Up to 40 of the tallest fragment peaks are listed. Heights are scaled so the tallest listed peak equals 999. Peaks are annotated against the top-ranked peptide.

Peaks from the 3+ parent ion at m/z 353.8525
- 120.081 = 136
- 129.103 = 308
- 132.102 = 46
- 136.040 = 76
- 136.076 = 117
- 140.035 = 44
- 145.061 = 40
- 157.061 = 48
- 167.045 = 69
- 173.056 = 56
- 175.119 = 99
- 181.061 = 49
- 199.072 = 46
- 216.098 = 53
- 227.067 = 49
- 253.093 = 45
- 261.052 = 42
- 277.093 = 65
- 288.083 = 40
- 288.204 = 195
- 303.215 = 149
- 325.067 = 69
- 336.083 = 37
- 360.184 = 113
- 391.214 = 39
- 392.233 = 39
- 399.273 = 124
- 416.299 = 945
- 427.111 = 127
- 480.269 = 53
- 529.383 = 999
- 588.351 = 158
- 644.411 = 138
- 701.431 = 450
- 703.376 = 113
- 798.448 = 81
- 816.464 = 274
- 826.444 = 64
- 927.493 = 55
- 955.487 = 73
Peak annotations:
132.10  y1 +I
288.20  y2 +R
416.30  y3 +K
529.38  y4 +I
644.41  y5 +D
701.43  y6 +G
816.46  y7 +D
399.27  y3-NH3
798.45  y7-H2O
927.49  y8-H2O
227.07  b2-NH3
216.10  a2
145.06  internal DG-CO
173.06  internal DG
288.08  internal DGD
Top candidate: NEDGDIKRI, 0.99
Mods: none | Molecular formula: C43H74N14O17 | Explained intensity: 62% | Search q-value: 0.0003 | Taxon: Homo sapiens | Neutral mass: 1058.536 Da | Residues the ladder does not order: N1-E2

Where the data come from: Species sampled: Homo sapiens. Sample details: material: lung tumor tissue; clinical group: non-small cell lung carcinoma; extract: MHC class I immunoprecipitation (W6/32), eluted peptides. Data were acquired on peptides that had not been treated with a protease. The instrument used was orbitrap.